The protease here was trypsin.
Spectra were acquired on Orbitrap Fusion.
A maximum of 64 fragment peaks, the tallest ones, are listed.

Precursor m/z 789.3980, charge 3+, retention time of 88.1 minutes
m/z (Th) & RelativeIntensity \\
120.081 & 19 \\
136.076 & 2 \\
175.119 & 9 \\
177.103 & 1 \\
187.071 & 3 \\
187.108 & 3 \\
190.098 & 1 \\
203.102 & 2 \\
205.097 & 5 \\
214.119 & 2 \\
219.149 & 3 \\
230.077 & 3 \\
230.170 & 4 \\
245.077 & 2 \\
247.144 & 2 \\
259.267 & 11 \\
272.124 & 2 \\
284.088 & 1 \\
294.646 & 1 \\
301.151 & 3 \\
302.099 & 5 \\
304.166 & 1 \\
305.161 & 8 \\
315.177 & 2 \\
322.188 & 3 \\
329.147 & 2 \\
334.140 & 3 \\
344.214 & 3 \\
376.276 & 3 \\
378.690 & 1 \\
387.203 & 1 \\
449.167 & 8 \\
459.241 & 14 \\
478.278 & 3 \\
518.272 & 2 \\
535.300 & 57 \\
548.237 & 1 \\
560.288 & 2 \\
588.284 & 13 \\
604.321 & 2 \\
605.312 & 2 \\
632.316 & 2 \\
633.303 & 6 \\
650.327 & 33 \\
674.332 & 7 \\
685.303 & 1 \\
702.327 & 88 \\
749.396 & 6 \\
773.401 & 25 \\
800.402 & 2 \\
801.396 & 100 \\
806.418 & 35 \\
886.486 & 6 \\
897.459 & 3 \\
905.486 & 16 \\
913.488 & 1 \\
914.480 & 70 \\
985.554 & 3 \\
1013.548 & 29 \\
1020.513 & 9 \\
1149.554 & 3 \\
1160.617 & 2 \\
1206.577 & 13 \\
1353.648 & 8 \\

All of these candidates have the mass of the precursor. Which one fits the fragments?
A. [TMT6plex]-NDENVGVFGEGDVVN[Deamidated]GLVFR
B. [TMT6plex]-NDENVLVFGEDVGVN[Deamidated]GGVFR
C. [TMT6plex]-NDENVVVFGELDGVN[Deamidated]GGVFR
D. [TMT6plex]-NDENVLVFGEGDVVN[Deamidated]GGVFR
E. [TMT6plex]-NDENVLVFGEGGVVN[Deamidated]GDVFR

B, sequence [TMT6plex]-NDENVLVFGEDVGVN[Deamidated]GGVFR.

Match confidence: very strong
Marked peaks:
- 120.081: imm. F
- 175.119: y1
- 177.103: int FG-CO
- 187.071: int GE
- 205.097: int FG
- 214.119: int NV
- 219.149: int VF-CO
- 230.077: int N[Deamidated]GG
- 230.170: cleaved tag
- 245.077: int DE
- 247.144: int VF
- 272.124: int DVG
- 284.088: int GED-H2O
- 302.099: int GED
- 304.166: int VFG
- 305.161: y2-NH3
- 322.188: y2
- 329.147: int GVN[Deamidated]G
- 334.140: int FGE
- 344.214: b1
- 449.167: int FGED
- 459.241: b2
- 478.278: y4
- 518.272: y5-NH3
- 535.300: y5
- 560.288: a3
- 588.284: b3
- 633.303: y6-NH3
- 650.327: y6
- 674.332: a4
- 685.303: b4-NH3
- 702.327: b4
- 749.396: y7
- 773.401: a5
- 801.396: b5
- 806.418: y8
- 886.486: a6
- 897.459: b6-NH3
- 905.486: y9
- 914.480: b6
- 985.554: a7
- 1013.548: b7
- 1020.513: y10
- 1149.554: y11
- 1160.617: b8
- 1206.577: y12
- 1353.648: y13